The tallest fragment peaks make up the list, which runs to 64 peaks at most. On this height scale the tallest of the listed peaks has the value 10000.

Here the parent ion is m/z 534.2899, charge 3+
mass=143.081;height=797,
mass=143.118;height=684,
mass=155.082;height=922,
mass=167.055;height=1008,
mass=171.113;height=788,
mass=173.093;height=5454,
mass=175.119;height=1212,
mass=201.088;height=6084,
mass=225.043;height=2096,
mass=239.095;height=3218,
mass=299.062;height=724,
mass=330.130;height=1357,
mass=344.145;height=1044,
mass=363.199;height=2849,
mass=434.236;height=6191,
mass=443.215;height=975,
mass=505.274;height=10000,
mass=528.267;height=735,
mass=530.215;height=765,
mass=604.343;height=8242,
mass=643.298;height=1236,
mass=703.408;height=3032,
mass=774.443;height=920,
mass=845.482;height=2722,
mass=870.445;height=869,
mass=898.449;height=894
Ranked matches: {"AEVDDIIAAVVAASTR": 0.99}
Modifications: none; Molecular formula: C68H117N19O25; Calculated mass: 1599.8468 Da; Precursor error: +0.7 ppm; Explained intensity: 85%; Cleavages seen: 11 of 15; Precursor neutral mass: 1599.848 Da
Explained peaks:
mass=143.081;height=797 "int AA",
mass=143.118;height=684 "int AV-CO",
mass=155.082;height=922 "none",
mass=167.055;height=1008 "none",
mass=171.113;height=788 "int AV",
mass=173.093;height=5454 "a_2",
mass=175.119;height=1212 "y_1",
mass=201.088;height=6084 "b_2",
mass=225.043;height=2096 "none",
mass=239.095;height=3218 "none",
mass=299.062;height=724 "none",
mass=330.130;height=1357 "int VDD",
mass=344.145;height=1044 "int EVD",
mass=363.199;height=2849 "y_3",
mass=434.236;height=6191 "y_4",
mass=443.215;height=975 "int VDDI",
mass=505.274;height=10000 "y_5",
mass=528.267;height=735 "none",
mass=530.215;height=765 "b_5",
mass=604.343;height=8242 "y_6",
mass=643.298;height=1236 "b_6",
mass=703.408;height=3032 "y_7",
mass=774.443;height=920 "y_8",
mass=845.482;height=2722 "y_9",
mass=870.445;height=869 "none",
mass=898.449;height=894 "b_9"

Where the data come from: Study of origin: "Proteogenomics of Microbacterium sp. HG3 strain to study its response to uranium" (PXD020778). Sample organism: Microbacterium sp. Sample details: strain: HG3. Cleaved with trypsin. MS instrument: Q Exactive HF.